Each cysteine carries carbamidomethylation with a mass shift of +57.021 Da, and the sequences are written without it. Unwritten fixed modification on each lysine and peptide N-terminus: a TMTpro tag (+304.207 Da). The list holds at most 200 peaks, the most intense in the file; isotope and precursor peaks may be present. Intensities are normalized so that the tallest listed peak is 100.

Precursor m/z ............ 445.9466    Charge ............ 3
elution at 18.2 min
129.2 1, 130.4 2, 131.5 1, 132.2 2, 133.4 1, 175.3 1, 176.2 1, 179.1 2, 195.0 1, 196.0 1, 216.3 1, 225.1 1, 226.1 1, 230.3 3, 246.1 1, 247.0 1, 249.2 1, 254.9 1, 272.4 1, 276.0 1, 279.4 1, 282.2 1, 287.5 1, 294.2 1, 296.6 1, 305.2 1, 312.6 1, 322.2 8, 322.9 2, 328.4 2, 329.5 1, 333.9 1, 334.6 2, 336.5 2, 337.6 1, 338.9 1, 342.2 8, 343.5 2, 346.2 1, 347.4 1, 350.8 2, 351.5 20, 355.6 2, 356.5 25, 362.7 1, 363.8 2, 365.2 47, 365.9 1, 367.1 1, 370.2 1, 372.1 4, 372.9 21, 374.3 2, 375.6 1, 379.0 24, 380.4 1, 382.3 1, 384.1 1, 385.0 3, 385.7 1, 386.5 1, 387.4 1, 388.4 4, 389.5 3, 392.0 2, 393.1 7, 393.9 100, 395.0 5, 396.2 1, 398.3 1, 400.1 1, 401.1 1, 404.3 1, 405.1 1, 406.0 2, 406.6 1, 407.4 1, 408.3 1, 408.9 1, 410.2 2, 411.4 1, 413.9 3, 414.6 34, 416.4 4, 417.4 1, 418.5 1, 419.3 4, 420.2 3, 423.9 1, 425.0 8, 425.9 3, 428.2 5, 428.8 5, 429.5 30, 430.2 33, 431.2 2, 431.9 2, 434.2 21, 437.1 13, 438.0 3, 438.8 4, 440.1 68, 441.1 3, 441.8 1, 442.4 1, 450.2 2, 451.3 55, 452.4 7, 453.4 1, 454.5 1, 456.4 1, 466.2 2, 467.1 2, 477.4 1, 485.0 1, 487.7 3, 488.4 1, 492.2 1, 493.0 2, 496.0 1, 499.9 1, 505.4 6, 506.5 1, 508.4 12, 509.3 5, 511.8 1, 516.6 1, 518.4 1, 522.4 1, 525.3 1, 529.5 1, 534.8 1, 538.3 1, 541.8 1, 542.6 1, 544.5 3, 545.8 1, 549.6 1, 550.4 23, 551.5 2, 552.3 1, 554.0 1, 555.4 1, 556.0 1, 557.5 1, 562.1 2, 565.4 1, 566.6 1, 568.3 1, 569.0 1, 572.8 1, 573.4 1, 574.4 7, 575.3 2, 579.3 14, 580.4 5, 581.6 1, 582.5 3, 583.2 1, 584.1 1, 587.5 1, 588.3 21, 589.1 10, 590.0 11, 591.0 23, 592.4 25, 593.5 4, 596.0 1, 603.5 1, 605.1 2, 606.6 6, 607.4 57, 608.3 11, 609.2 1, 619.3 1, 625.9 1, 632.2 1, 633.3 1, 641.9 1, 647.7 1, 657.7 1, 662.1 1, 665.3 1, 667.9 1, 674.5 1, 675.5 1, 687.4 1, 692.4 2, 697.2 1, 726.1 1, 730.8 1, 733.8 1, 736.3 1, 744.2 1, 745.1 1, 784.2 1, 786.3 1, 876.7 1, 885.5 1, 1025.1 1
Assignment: TVSHGVK
Match confidence: 99%
PTMs: only the fixed ones; Molecular formula: C47[13C]14H104N12[15N]4O16; Monoisotopic mass: 1334.8167 Da; Precursor mass error: +0.9 ppm; Backbone bonds with an ion: 5 of 6; From protein: Inhibitor of Bruton tyrosine kinase (IBTK, Q9P2D0); Measured neutral mass: 1334.818 Da; Order taken from the database: T1-V2
Fragment ions: b_4-18^2+ 356.5 | b_4^2+ 365.2 | y_4^2+ 372.9 | b_5^2+ 393.9 | y_5^2+ 416.4 | b_6-18^2+ or y_1-17 434.2 | precursor-18^3+ 440.1 | y_1 451.3 | y_1 13C 452.4 | b_2 505.4 | b_2 13C 506.5 | y_2 550.4 | y_2 13C 551.5 | b_3-18 574.4 | b_3-18 13C 575.3 | b_3 592.4 | b_3 13C 593.5 | y_3 607.4 | y_3 13C 608.3

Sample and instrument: This sample is of Homo sapiens origin. Conditions of this sample: material: cultured cells; health: pancreatic ductal adenocarcinoma (KRAS mutant); extract: total peptides (global proteome); multiplexed conditions: SCH772984 1 uM vs vehicle (DMSO), 1 h and 24 h; fraction: 8. Protease used: trypsin. Note that the data were acquired on Orbitrap Fusion Lumos with CID fragmentation. Fragment m/z values are accurate only to about 0.5.